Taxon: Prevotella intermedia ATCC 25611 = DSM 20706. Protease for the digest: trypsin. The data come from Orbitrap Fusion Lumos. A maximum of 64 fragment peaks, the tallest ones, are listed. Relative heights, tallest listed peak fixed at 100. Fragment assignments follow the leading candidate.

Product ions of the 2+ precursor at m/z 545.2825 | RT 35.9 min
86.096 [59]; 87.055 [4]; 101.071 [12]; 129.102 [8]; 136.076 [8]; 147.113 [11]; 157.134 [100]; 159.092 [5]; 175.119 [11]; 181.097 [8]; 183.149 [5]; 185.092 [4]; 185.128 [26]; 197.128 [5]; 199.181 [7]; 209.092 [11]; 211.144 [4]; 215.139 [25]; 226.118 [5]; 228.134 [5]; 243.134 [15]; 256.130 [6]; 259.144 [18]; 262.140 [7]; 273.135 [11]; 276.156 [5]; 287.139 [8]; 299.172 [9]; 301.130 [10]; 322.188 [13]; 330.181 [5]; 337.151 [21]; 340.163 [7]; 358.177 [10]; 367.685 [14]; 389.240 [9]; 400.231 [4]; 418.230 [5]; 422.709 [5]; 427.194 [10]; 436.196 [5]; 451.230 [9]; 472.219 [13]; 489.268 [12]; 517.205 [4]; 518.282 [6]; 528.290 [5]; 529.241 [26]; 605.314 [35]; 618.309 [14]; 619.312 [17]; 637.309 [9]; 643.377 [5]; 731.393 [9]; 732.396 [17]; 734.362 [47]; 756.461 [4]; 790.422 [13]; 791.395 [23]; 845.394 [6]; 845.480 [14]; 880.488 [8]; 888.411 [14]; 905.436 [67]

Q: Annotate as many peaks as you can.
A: {"y1+": 147.113, "y2+": 276.156, "y3+": 389.240, "y4+": 518.282, "y5+": 605.314, "y6+": 791.395, "y7+": 905.436, "b2+": 185.128, "b3+": 299.172, "y1-H2O+": 129.102, "y7-NH3+": 888.411, "a2+": 157.134, "IN internal": 228.134, "NW-CO internal": 273.135, "NW internal": 301.130, "NWSE internal": 517.205, "immonium L/I": 86.096, "immonium N": 87.055, "immonium W": 159.092}

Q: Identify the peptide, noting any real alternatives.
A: AINWSELEK
Posterior probability: 99%
Probable co-eluting peptide: ELLLEAGVDK/2 at m/z 543.80, with b2+ 243.134, y2+ 262.140, y4+ 418.230, y5+ 489.268, y6+ 618.309, y7+ 731.393